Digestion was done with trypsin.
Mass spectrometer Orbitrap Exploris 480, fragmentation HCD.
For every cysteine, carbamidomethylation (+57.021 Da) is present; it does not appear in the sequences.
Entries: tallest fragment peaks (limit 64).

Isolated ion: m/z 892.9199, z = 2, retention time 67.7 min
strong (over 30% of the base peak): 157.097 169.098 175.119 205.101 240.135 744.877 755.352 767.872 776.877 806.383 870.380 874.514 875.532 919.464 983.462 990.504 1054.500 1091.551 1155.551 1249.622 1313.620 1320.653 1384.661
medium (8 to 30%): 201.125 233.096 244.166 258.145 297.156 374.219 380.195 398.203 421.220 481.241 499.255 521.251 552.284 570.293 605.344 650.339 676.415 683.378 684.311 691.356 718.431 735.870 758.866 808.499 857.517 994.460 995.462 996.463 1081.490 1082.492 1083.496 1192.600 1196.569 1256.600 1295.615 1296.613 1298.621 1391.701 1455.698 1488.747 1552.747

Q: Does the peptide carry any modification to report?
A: Yes, it has oxidation on M14.

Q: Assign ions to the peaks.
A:
175.12	y1+
374.22	y3+
521.25	y4+
684.31	y5+
755.35	y6+
870.38	y7+
983.46	y8+
1054.50	y9+
1155.55	y10+
1256.60	y11+
1313.62	y12+
1384.66	y13+
1455.70	y14+
1552.75	y15+
776.88	y15++
233.10	b2+
691.36	y6-CH4SO+
806.38	y7-CH4SO+
919.46	y8-CH4SO+
990.50	y9-CH4SO+
1091.55	y10-CH4SO+
1192.60	y11-CH4SO+
1249.62	y12-CH4SO+
1295.62	y12-H2O+
1320.65	y13-CH4SO+
1391.70	y14-CH4SO+
1488.75	y15-CH4SO+
744.88	y15-CH4SO++
767.87	y15-H2O++
205.10	a2+
169.10	internal PA
240.14	internal PAA
297.16	internal PAAG
398.20	internal PAAGT
499.26	internal PAAGTT
1296.61	y12-H2O+ M+1

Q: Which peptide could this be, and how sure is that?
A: TMPAAGTTAIDAYM(+15.99)AQR
How sure: 0.99